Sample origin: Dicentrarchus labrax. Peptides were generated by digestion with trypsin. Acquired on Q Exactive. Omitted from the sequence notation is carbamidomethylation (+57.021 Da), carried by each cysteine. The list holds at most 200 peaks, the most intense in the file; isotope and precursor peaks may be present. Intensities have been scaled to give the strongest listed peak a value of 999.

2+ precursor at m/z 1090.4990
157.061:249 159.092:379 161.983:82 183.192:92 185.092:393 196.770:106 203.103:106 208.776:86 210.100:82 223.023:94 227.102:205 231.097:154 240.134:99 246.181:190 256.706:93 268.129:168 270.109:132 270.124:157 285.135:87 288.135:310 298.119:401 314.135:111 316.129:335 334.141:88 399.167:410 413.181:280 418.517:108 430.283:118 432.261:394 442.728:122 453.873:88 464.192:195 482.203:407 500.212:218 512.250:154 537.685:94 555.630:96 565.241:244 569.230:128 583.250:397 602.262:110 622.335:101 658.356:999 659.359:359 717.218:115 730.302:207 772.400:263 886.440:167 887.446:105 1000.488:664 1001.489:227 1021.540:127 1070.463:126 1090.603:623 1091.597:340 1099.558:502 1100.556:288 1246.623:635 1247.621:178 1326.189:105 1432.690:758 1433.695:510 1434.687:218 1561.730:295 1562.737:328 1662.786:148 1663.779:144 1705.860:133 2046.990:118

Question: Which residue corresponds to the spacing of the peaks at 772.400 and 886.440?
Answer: The peaks are 114.040 apart, matching asparagine (N) with residue mass 114.043.

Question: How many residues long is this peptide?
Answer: Residues: 18.

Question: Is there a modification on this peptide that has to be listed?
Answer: No, there is none to report.

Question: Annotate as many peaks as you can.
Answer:
y2 +VK	246.181
y3 +W	432.261
y5 +PE	658.356
y6 +N	772.400
y7 +N	886.440
y8 +N	1000.488
y9 +V	1099.558
y10 +F	1246.623
y12 +GE	1432.690
y13 +E	1561.730
y14 +T	1662.786
b2 +EW	316.129
b2-18	298.119
b3-18	399.167
b4-18	500.212
b6-18	730.302
a2	288.135
int(TT-18)	185.092
int(TT)	203.103
int(PE)	227.102
int(TE)	231.097
int(GEF)	334.141
int(PEW)	413.181
int(PEWV)	512.250
immonium W	159.092
y5 13C	659.359
y7 13C	887.446
y8 13C	1001.489
y9 13C	1100.556
y10 13C	1247.621
y12 13C	1433.695
y12 13C2	1434.687
y13 13C	1562.737
y14 13C	1663.779

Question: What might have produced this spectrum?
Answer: EWTTTEGEFVNNNPEWVK (prob. 99%)

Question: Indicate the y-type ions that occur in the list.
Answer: y2, y3, y5, y6, y7, y8, y9, y10, y12, y13 and y14.